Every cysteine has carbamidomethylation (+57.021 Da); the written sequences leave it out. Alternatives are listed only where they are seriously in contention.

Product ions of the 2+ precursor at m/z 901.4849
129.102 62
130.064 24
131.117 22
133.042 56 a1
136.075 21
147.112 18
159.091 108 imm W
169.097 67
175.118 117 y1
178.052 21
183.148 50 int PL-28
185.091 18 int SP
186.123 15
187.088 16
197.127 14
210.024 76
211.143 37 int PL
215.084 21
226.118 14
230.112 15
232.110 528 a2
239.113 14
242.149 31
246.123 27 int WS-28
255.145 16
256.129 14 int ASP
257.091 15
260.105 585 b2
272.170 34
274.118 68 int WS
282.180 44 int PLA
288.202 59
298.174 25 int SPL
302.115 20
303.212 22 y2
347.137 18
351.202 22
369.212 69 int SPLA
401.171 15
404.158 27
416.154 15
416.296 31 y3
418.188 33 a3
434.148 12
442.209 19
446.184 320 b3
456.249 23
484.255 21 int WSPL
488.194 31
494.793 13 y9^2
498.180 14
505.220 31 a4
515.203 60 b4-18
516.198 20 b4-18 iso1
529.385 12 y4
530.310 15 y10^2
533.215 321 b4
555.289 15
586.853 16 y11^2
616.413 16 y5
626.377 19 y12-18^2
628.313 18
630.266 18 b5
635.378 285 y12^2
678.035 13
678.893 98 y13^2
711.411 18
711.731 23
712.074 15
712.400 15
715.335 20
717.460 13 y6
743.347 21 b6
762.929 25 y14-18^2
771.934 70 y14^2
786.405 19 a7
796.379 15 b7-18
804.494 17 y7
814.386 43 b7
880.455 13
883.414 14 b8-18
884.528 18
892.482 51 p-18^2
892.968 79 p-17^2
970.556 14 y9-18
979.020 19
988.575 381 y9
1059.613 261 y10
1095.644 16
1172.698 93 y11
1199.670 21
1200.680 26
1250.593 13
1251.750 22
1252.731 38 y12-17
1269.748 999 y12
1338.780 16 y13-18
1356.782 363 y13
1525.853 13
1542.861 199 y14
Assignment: CVWSPLASPSTSILKR
Reliability: confident
PTMs: only the fixed ones | Error: -0.2 ppm | Protein: Telomere-associated protein RIF1 (Rif1, Q6PR54) | Residues: 2118-2133 | Species: Mus musculus | Measured neutral mass: 1800.955 Da | Residues whose order the peaks leave open: C1-V2, S8-P9

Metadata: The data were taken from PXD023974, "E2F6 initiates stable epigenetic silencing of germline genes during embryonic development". Sample species: Mus musculus. Recorded for this sample: strain: E14TG2a embryonic stem cells; material: nuclear extract; genotype: 3xHA-E2F6 expressing; treatment: anti-HA immunoprecipitation. Mass spectrometer used: Q Exactive Plus.